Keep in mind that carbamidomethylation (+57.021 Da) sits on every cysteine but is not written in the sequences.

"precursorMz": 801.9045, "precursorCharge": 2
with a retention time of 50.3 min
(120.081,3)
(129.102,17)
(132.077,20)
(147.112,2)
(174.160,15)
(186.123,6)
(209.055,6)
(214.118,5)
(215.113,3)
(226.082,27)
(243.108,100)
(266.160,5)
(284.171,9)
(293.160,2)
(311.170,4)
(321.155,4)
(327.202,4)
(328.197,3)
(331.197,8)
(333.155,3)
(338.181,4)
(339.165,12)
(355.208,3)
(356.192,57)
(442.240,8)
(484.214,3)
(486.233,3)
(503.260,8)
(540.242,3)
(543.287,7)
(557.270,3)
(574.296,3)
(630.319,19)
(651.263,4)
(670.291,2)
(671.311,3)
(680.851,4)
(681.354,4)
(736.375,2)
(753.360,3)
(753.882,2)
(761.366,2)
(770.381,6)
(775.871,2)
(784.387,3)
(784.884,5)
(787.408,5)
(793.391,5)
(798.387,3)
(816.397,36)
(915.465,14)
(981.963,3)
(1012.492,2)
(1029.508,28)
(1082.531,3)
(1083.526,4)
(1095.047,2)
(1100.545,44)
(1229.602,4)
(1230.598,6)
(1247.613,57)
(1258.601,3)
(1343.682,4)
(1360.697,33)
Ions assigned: 147.112 = y1+ +K; 284.171 = y2+ +H; 355.208 = y3+ +A; 442.240 = y4+ +S; 543.287 = y5+ +T; 630.319 = y6+ +S; 816.397 = y7+ +W; 915.465 = y8+ +V; 1029.508 = y9+ +N; 1100.545 = y10+ +A; 1247.613 = y11+ +F; 1360.697 = y12+ +L; 680.851 = y12++; 243.108 = b2+ +NQ; 356.192 = b3+ +L; 503.260 = b4+ +F; 574.296 = b5+ +A; 787.408 = b7+ +NV; 129.102 = y1-H2O+; 266.160 = y2-H2O+; 798.387 = y7-H2O+; 1082.531 = y10-H2O+; 1083.526 = y10-NH3+; 1229.602 = y11-H2O+; 1343.682 = y12-NH3+; 736.375 = y13-NH3++; 226.082 = b2-NH3+; 338.181 = b3-H2O+; 339.165 = b3-NH3+; 486.233 = b4-NH3+; 557.270 = b5-NH3+; 671.311 = b6-NH3+; 770.381 = b7-NH3+; 215.113 = a2+; 328.197 = a3+; 793.391 = p-NH3++; 186.123 = internal NV-CO; 214.118 = internal NV; 333.155 = internal FAN; 120.081 = imm F; 681.354 = y12++ isotope
Proposed peptide: NQLFANVWSTSAHK
Probability: 99%
Alternatives: none in contention
Modifications: none | Mass error: -0.4 ppm | Bonds covered: 12 of 13 | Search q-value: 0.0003 | Source protein: Secreted aspartic protease 6 (SAP6, Q5AC08) | Protein positions: 184-197 | Precursor neutral mass: 1601.794 Da | Order not shown by the fragments: N1-Q2

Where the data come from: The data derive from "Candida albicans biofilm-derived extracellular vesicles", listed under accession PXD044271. Source organism: Candida albicans. Experimental condition: strain: SC5314; material: biofilm-derived extracellular vesicles; medium: RPMI 1640 with HEPES; time: 48 h biofilm growth. The protein sample was treated with trypsin for digestion. For these measurements the instrument was Q Exactive HF.